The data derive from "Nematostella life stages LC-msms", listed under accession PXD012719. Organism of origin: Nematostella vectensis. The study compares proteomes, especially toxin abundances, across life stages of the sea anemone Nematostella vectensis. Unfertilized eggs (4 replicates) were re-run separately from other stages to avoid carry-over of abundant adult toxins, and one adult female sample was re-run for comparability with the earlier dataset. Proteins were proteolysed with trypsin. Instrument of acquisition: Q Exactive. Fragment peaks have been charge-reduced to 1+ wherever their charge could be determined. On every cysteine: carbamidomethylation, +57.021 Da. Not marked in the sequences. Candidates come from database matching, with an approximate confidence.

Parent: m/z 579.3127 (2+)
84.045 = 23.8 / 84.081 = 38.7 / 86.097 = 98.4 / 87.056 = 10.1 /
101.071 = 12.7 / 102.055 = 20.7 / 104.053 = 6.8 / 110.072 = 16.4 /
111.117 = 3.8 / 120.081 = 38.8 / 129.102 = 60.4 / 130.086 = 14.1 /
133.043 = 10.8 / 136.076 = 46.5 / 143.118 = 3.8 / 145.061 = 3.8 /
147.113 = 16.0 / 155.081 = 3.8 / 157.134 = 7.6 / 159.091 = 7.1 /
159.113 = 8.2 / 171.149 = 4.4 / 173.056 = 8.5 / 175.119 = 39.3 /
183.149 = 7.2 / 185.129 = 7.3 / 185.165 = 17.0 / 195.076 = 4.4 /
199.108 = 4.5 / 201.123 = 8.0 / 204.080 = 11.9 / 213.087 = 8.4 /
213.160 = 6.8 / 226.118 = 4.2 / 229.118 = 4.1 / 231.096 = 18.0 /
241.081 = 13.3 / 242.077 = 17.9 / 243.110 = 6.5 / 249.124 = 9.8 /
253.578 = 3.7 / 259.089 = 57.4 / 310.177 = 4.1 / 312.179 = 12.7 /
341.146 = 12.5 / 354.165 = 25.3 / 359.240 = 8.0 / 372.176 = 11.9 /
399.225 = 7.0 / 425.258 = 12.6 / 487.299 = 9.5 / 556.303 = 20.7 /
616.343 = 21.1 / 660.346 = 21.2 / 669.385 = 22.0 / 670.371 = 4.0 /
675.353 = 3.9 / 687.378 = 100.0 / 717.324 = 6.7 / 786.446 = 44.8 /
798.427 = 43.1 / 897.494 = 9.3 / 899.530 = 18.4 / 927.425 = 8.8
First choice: EELVAEQALR
Match confidence: 99%
Calculated mass: 1156.6088 Da | Error: +1.8 ppm | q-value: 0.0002 | Protein match: W2 domain-containing protein (NEMVEDRAFT_v1g241916, A7S047) | Protein positions: 317-326 | Precursor neutral mass: 1156.611 Da
Peaks accounted for:
ion	m/z
immonium E-H2O	84.045
immonium L/I	86.097
immonium Q	101.071
a1	102.055
internal-AL-CO	157.134
y1	175.119
internal-AL	185.129
internal-LV-CO	185.165
internal-LV	213.160
a2	231.096
b2-H2O	241.081
b2	259.089
b3-H2O	354.165
y3	359.240
b3	372.176
y4	487.299
y5	616.343
y6	687.378
y7	786.446
y8	899.530